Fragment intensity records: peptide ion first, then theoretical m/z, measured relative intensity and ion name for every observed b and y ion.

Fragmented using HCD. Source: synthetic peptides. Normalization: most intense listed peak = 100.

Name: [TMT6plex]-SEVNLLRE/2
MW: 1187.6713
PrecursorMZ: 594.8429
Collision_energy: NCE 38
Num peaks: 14
148.060 3 y1
304.162 5 y2
317.202 7 b1
417.246 3 y3
446.245 18 b2
521.316 14 b7++
530.330 100 y4
545.313 11 b3
644.373 3 y5
659.356 39 b4
743.441 7 y6
772.440 22 b5
872.484 4 y7
885.524 6 b6

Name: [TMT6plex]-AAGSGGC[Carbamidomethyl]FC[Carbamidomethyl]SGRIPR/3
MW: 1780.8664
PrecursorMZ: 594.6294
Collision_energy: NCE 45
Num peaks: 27
175.119 100 y1
193.132 1 y3++
271.182 3 y4++
272.172 80 y2
299.693 3 y5++
301.207 55 b1
343.209 5 y6++
372.244 36 b2
385.256 25 y3
423.224 4 y7++
429.266 38 b3
496.758 5 y8++
516.298 46 b4
541.357 2 y4
573.319 63 b5
598.378 4 y5
605.284 4 y10++
630.341 91 b6
633.795 5 y11++
677.311 4 y12++
685.410 6 y6
705.822 6 y13++
741.340 11 y14++
790.372 42 b7
845.441 5 y7
937.440 7 b8
992.509 2 y8

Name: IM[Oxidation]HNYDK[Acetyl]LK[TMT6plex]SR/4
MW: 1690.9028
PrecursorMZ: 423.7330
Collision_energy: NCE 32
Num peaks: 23
175.119 8 y1
199.596 3 b3++
256.618 5 b4++
261.127 1 b2
262.151 10 y2
301.538 3 y5+++
310.208 39 y3++
338.150 2 b5++
366.750 66 y4++
394.234 4 y7+++
395.663 4 b6++
398.186 9 b3
451.803 100 y5++
477.594 2 b9+++
477.935 33 y9+++
509.316 93 y6++
512.229 10 b4
526.947 52 y10+++
590.848 36 y7++
647.869 61 y8++
675.292 2 b5
716.399 8 y9++
790.319 3 b6

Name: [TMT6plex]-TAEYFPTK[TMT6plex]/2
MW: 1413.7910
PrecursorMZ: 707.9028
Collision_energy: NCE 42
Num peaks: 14
331.218 36 b1
376.276 45 y1
402.255 28 b2
477.323 14 y2
531.298 99 b3
574.376 100 y3
694.361 61 b4
721.445 23 y4
841.429 25 b5
884.508 7 y5
938.482 1 b6
1013.551 3 y6
1039.530 1 b7
1084.588 4 y7

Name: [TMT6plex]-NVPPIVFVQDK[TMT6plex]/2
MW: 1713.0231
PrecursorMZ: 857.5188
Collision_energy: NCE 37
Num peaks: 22
344.213 100 b1
376.276 49 y1
443.282 86 b2
491.303 13 y2
540.334 6 b3
587.855 2 y8++
619.361 21 y3
636.382 26 y9++
637.387 1 b4
718.430 17 y4
750.471 9 b5
849.540 10 b6
865.498 24 y5
964.567 15 y6
996.608 5 b7
1077.651 3 y7
1095.676 3 b8
1174.703 15 y8
1223.735 1 b9
1271.756 54 y9
1338.762 3 b10
1370.824 3 y10

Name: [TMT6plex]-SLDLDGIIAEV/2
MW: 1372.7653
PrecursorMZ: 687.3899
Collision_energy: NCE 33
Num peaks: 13
118.086 3 y1
247.129 5 y2
318.166 4 y3
430.286 1 b2
431.250 2 y4
545.313 8 b3
658.397 5 b4
773.424 12 b5
830.446 76 b6
943.530 100 b7
1056.614 21 b8
1127.651 10 b9
1256.694 1 b10

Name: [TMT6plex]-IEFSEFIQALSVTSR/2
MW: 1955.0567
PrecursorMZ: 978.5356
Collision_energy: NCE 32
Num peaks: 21
175.119 34 y1
343.254 83 b1
363.199 16 y3
472.297 100 b2
549.299 22 y5
619.365 27 b3
662.383 15 y6
706.397 25 b4
733.420 20 y7
835.440 40 b5
861.479 18 y8
974.563 23 y9
982.508 50 b6
1095.592 35 b7
1121.631 16 y10
1223.651 28 b8
1294.688 30 b9
1337.706 38 y12
1407.772 19 b10
1484.774 40 y13
1613.817 67 y14

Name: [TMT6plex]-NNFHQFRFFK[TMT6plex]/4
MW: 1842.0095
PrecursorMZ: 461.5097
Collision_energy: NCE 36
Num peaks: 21
344.213 32 b1
371.695 7 b4++
376.276 33 y1
391.875 3 b7+++
413.571 13 y7+++
413.760 4 y4++
435.725 10 b5++
458.256 100 b2
462.594 1 y8+++
487.295 33 y5++
509.259 3 b6++
523.344 21 y2
551.324 94 y6++
587.309 2 b7++
605.324 50 b3
619.853 50 y7++
670.413 17 y3
693.388 4 y8++
734.378 1 b9++
742.383 8 b4
750.409 2 y9++

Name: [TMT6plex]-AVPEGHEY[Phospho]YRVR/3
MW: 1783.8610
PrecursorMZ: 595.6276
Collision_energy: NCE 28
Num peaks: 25
175.119 13 y1
274.187 6 y2
297.180 6 y4++
301.207 4 b1
400.276 19 b2
410.729 38 b6++
418.694 10 y5++
430.288 4 y3
475.251 38 b7++
483.216 7 y6++
551.745 22 y7++
580.256 100 y8++
593.352 9 y4
596.766 20 b8++
626.371 41 b4
678.297 3 b9++
683.393 25 b5
693.304 12 y10++
742.838 3 y11++
756.348 6 b10++
805.882 8 b11++
820.451 2 b6
836.381 16 y5
949.494 1 b7
965.424 14 y6

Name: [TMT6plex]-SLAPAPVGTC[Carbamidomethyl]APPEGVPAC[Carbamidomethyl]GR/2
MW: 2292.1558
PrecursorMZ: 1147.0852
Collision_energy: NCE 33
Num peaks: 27
175.119 6 y1
232.140 3 y2
317.202 20 b1
392.171 2 y3
430.286 49 b2
501.323 100 b3
560.261 40 y5
598.376 7 b4
669.413 40 b5
716.351 23 y7
812.882 10 y16++
848.401 2 y17++
865.534 14 b7
896.927 10 y18++
922.556 3 b8
942.446 7 y9
1023.604 3 b9
1039.499 38 y10
1110.536 7 y11
1183.634 6 b10
1254.671 13 b11
1270.567 5 y12
1371.614 3 y13
1428.636 10 y14
1624.757 13 y16
1695.794 3 y17
1792.847 17 y18

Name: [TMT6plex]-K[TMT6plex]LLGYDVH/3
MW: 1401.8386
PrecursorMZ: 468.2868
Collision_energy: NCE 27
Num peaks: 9
156.077 27 y1
255.145 21 y2
294.218 1 b1++
350.760 1 b2++
407.302 2 b3++
435.812 1 b4++
517.344 2 b5++
574.858 100 b6++
624.392 27 b7++

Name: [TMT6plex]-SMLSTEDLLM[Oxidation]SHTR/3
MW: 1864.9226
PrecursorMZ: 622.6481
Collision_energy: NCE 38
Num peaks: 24
175.119 31 y1
207.116 4 y3++
250.632 4 y4++
276.167 21 y2
317.202 15 b1
324.150 6 y5++
380.692 13 y6++
413.226 17 y3
437.234 4 y7++
448.243 65 b2
494.748 3 y8++
500.258 63 y4
561.327 79 b3
647.293 46 y5
648.359 55 b4
749.406 29 b5
760.377 29 y6
873.461 7 y7
878.449 12 b6
988.488 7 y8
993.476 100 b7
1106.560 15 b8
1117.531 2 y9
1219.644 2 b9

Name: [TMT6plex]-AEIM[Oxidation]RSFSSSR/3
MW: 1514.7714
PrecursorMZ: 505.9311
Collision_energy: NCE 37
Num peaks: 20
175.119 70 y1
262.151 9 y2
292.145 4 y5++
301.207 20 b1
335.661 1 y6++
349.183 18 y3
413.712 17 y7++
423.739 8 b5++
430.250 100 b2
436.215 61 y4
467.255 6 b6++
540.789 4 b7++
543.334 65 b3
543.772 9 y9++
583.283 48 y5
584.305 17 b8++
627.821 8 b9++
670.315 88 y6
671.337 34 b10++
690.369 6 b4

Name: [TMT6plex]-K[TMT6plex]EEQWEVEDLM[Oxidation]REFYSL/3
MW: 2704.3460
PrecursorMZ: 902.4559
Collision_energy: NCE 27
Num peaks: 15
219.134 40 y2
358.739 10 b2++
382.197 10 y3
423.260 30 b3++
487.290 40 b4++
580.329 30 b5++
644.851 100 b6++
694.385 50 b7++
758.906 40 b8++
816.419 90 b9++
872.962 20 b10++
1074.529 20 y8
1162.585 10 b14++
1189.556 10 y9
1244.117 20 b15++